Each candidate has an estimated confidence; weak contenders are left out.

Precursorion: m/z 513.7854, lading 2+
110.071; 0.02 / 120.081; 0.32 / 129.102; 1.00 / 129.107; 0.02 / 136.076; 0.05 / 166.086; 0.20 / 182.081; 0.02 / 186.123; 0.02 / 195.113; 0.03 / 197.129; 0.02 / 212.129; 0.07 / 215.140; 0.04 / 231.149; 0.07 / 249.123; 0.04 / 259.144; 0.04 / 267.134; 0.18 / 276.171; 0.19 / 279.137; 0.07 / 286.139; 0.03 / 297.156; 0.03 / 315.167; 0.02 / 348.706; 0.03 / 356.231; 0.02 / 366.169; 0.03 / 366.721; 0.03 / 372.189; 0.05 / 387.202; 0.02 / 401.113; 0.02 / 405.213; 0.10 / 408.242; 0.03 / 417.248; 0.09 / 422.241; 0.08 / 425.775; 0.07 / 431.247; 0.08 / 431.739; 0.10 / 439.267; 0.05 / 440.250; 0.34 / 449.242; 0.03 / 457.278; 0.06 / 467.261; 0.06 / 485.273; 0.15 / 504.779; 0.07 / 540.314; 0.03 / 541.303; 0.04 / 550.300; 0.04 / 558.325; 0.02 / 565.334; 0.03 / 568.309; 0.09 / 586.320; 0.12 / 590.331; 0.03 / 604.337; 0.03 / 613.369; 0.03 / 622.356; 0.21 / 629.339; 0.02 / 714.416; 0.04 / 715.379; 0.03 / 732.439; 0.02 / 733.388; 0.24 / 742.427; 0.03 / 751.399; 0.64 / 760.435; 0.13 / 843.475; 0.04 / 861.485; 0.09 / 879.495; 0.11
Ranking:
1. FKEGKGLTF, almost certain, 99%
PTMs: none | Monoisotopic mass: 1025.5546 Da | Mass error: +1.6 ppm | Backbone bonds with an ion: 7 of 8 | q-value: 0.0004 | Taxon: Homo sapiens | Residues the ladder does not order: G6-L7
Peak assignments: Imm-F at 120.081 | y1 at 166.086 | int(GK) at 186.123 | int(LT-H2O) at 197.129 | int(LT) at 215.140 | y2-H2O at 249.123 | b2-NH3 at 259.144 | y2 at 267.134 | b2 at 276.171 | int(KEG-H2O) at 297.156 | int(KEG) at 315.167 | int(GKGL) at 356.231 | int(EGKG) at 372.189 | b3-H2O at 387.202 | b3 at 405.213 | b8-H2O++ at 422.241 | b8++ at 431.247 | y8-NH3++ at 431.739 | y8++ at 440.250 | precursor-H2O++ at 504.779 | y5 at 565.334 | b5 at 590.331 | y6 at 622.356 | b6-H2O at 629.339 | a7 at 732.439 | y7-H2O at 733.388 | b7-H2O at 742.427 | y7 at 751.399 | b7 at 760.435 | b8-H2O at 843.475 | b8 at 861.485 | y8 at 879.495

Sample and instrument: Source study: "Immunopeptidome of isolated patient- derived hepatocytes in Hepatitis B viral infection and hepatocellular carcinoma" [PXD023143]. Sample from Homo sapiens. Recorded for this sample: extract: HLA-I bound peptides (immunoprecipitation). The experiment did not involve protease digestion of the sample. Instrument: Orbitrap Fusion Lumos (fragmentation by HCD).